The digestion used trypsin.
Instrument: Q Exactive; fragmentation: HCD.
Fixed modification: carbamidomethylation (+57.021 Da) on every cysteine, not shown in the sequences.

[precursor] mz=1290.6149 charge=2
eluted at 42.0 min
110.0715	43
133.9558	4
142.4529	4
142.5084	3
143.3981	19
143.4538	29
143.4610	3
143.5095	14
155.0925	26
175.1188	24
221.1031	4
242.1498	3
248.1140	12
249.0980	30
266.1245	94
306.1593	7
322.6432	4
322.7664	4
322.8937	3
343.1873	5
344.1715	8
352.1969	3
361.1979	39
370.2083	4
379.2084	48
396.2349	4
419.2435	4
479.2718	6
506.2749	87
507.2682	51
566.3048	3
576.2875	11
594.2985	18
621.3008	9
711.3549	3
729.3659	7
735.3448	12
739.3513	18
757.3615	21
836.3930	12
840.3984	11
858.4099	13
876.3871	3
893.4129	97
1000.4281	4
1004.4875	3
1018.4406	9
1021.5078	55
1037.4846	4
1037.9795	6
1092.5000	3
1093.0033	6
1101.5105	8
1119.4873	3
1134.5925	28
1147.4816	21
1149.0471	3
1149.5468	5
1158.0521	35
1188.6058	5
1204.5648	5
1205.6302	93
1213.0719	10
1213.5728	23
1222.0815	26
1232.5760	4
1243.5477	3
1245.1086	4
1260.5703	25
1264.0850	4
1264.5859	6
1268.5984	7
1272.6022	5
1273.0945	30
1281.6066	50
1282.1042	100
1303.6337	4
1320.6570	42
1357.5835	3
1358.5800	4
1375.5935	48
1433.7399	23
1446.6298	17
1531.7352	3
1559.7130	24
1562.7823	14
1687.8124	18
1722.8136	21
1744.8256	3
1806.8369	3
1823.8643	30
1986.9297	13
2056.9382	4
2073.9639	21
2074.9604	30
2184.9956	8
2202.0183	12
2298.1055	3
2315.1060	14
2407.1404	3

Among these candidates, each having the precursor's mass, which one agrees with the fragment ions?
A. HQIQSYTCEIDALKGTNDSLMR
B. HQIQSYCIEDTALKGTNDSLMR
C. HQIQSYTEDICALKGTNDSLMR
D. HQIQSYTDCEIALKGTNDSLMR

The answer is A. How many b and y ions does each candidate match? 40 for A, 33 for B, 34 for C and 34 for D.

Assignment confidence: 99%
Peak identities:
Imm-H: 110.0715
y1: 175.1188
internal QI: 242.1498
b2-H2O: 248.1140
b2-NH3: 249.0980
b2: 266.1245
y2: 306.1593
b3-H2O: 361.1979
internal QIQ: 370.2083
b3: 379.2084
y3: 419.2435
a4: 479.2718
y4: 506.2749
b4: 507.2682
a5: 566.3048
b5-H2O: 576.2875
b5: 594.2985
y5: 621.3008
a6: 729.3659
y6: 735.3448
b6-H2O: 739.3513
b6: 757.3615
y7: 836.3930
b7-H2O: 840.3984
b7: 858.4099
y8-NH3: 876.3871
y8: 893.4129
b8-H2O: 1000.4281
y9-NH3: 1004.4875
b8: 1018.4406
y9: 1021.5078
y18++: 1037.4846
b18++: 1037.9795
y19-H2O++: 1092.5000
y19-NH3++: 1093.0033
y19++: 1101.5105
a9: 1119.4873
y10: 1134.5925
b9: 1147.4816
y20-H2O++: 1149.0471
y20-NH3++: 1149.5468
y20++: 1158.0521
y11-NH3: 1188.6058
y11: 1205.6302
y21-H2O++: 1213.0719
y21-NH3++: 1213.5728
y21++: 1222.0815
a10: 1232.5760
b10-NH3: 1243.5477
b10: 1260.5703
prec-H2O++: 1281.6066
prec-NH3++: 1282.1042
y12-NH3: 1303.6337
y12: 1320.6570
b11-H2O: 1357.5835
b11-H2O isotope: 1358.5800
b11: 1375.5935
y13: 1433.7399
b12: 1446.6298
b13: 1559.7130
y14: 1562.7823
b14: 1687.8124
y15: 1722.8136
b15: 1744.8256
y16-NH3: 1806.8369
y16: 1823.8643
y17: 1986.9297
b18-H2O: 2056.9382
y18: 2073.9639
b18: 2074.9604
y19-NH3: 2184.9956
y19: 2202.0183
y20: 2315.1060